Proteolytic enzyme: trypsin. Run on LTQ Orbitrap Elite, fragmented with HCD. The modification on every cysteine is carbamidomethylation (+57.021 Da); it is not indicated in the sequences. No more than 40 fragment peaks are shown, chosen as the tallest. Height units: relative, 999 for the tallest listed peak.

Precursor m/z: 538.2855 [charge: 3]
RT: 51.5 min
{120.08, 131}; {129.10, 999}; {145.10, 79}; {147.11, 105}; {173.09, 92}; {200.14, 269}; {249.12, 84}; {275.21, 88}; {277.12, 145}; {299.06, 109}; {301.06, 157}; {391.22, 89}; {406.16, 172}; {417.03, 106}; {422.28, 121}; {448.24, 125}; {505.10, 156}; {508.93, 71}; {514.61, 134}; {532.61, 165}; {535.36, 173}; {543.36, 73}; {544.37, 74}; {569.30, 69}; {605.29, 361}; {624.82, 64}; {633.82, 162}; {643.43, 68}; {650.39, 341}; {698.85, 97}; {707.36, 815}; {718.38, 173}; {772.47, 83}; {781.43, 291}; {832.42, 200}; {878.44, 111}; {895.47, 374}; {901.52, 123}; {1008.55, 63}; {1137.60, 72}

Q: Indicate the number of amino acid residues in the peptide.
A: The peptide has 13 residues.

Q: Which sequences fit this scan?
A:
1) AKFEEINMDLFKK [0.99]

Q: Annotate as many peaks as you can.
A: 147.11 [y1 +K], 275.21 [y2 +K], 422.28 [y3 +F], 535.36 [y4 +L], 650.39 [y5 +D], 781.43 [y6 +M], 391.22 [y6++], 895.47 [y7 +N], 448.24 [y7++], 1008.55 [y8 +I], 1137.60 [y9 +E], 569.30 [y9++], 633.82 [y10++ +E], 707.36 [y11++ +F], 514.61 [y12+++ +K], 200.14 [b2 +AK], 605.29 [b5 +FEE], 718.38 [b6 +I], 832.42 [b7 +N], 129.10 [y1-H2O], 878.44 [y7-NH3], 624.82 [y10-H2O++], 698.85 [y11-NH3++], 532.61 [prec-NH3+++], 249.12 [FE-CO internal], 277.12 [FE internal], 406.16 [FEE internal], 120.08 [immonium F]